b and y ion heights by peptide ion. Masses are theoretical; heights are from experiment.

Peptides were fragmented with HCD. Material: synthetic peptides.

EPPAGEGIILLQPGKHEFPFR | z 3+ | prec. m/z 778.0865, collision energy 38
175.119	20 = y1;
227.103	9 = b2;
416.709	6 = y6(2+);
419.240	15 = y3;
480.756	2 = y7(2+);
557.793	18 = y9(2+);
566.309	31 = y4;
695.351	14 = y5;
832.410	23 = y6;
960.505	6 = y7;
1017.526	11 = y8;
1053.578	3 = y19(2+);
1114.579	100 = y9;
1242.638	25 = y10;
1355.722	25 = y11;
1468.806	19 = y12;
1581.890	11 = y13

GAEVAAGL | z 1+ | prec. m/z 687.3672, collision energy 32
129.066	45 = b2;
132.102	4 = y1;
189.123	25 = y2;
258.108	100 = b3;
260.160	10 = y3;
331.198	8 = y4;
357.177	34 = b4;
428.214	26 = b5;
430.266	3 = y5;
499.251	7 = b6;
556.273	4 = b7

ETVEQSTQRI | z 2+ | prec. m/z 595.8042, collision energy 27
132.102	2 = y1;
231.098	23 = b2;
288.203	18 = y2;
330.166	9 = b3;
366.704	7 = y6(2+);
416.262	16 = y3;
431.225	10 = y7(2+);
459.209	9 = b4;
480.759	10 = y8(2+);
517.309	32 = y4;
530.257	5 = b9(2+);
531.283	3 = y9(2+);
604.341	100 = y5;
674.299	2 = b6;
732.400	94 = y6;
861.442	97 = y7;
960.511	42 = y8;
1061.559	2 = y9

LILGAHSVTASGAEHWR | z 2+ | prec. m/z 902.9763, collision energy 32
175.119	9 = y1;
227.175	19 = b2;
361.198	8 = y2;
397.281	4 = b4;
468.318	5 = b5;
498.257	19 = y3;
600.791	3 = y11(2+);
605.377	17 = b6;
627.300	2 = y4;
669.321	52 = y12(2+);
692.409	11 = b7;
698.337	4 = y5;
704.839	7 = y13(2+);
733.350	25 = y14(2+);
755.358	12 = y6;
789.892	57 = y15(2+);
791.477	8 = b8;
842.390	26 = y7;
846.434	8 = y16(2+);
892.525	5 = b9;
913.427	30 = y8;
963.562	3 = b10;
1014.475	72 = y9;
1113.544	45 = y10;
1200.576	100 = y11;
1307.695	3 = b14;
1337.635	45 = y12;
1408.672	8 = y13;
1444.754	2 = b15;
1465.693	23 = y14;
1578.777	12 = y15

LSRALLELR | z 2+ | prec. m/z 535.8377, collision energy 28
175.119	20 = y1;
201.123	2 = b2;
271.176	5 = b5(2+);
288.203	96 = y2;
357.224	7 = b3;
417.246	2 = y3;
435.780	2 = y7(2+);
479.296	2 = y8(2+);
530.330	6 = y4;
541.346	3 = b5;
643.414	5 = y5;
654.430	7 = b6;
714.451	13 = y6;
783.472	100 = b7;
896.556	15 = b8

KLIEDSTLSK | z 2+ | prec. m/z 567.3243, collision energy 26
147.113	10 = y1;
234.145	21 = y2;
242.186	16 = b2;
347.229	4 = y3;
355.270	11 = b3;
446.735	2 = y8(2+);
448.277	2 = y4;
484.313	5 = b4;
535.309	14 = y5;
599.340	9 = b5;
650.336	17 = y6;
686.372	1 = b6;
779.378	37 = y7;
787.420	6 = b7;
892.462	100 = y8;
900.504	14 = b8;
987.536	14 = b9;
1005.546	70 = y9

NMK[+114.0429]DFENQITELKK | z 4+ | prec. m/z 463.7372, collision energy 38
130.102	10 = y3(3+);
147.113	38 = y1;
246.091	10 = b2;
275.208	44 = y2;
309.695	13 = y5(2+);
375.666	3 = b5(2+);
388.292	28 = y3;
488.229	8 = b3;
517.334	23 = y4;
618.382	100 = y5;
731.466	32 = y6;
859.525	4 = y7;
879.367	4 = b6;
973.568	5 = y8

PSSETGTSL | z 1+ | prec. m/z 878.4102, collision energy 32
185.092	36 = b2;
219.134	17 = y2;
272.124	34 = b3;
320.182	6 = y3;
377.203	5 = y4;
401.167	100 = b4;
478.251	31 = y5;
502.214	47 = b5;
559.236	16 = b6;
660.284	23 = b7;
747.316	15 = b8

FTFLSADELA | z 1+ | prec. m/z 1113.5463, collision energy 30
249.123	62 = b2;
396.192	100 = b3;
447.209	18 = y4;
509.276	38 = b4;
518.246	49 = y5;
596.308	18 = b5;
782.372	29 = b7;
911.415	20 = b8

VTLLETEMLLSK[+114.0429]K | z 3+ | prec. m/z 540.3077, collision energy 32
147.113	5 = y1;
201.123	24 = b2;
295.187	5 = y4(2+);
314.207	4 = b3;
351.729	3 = y5(2+);
389.251	22 = y2;
417.249	1 = y6(2+);
427.292	4 = b4;
476.283	87 = y3;
556.334	7 = b5;
589.367	100 = y4;
596.816	2 = y9(2+);
653.358	8 = y10(2+);
657.382	4 = b6;
702.451	47 = y5;
709.900	4 = y11(2+);
760.424	2 = y12(2+);
786.424	15 = b7;
833.491	28 = y6;
917.465	7 = b8;
962.534	11 = y7;
1030.549	1 = b9;
1063.582	21 = y8;
1192.624	17 = y9;
1305.708	5 = y10

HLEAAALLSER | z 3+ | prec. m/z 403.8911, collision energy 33
175.119	41 = y1;
226.119	2 = b4(2+);
251.150	34 = b2;
252.642	3 = y4(2+);
304.162	9 = y2;
380.193	13 = b3;
391.194	100 = y3;
451.230	28 = b4;
504.278	96 = y4;
522.267	44 = b5;
593.304	57 = b6;
617.362	21 = y5;
688.399	6 = y6;
706.388	9 = b7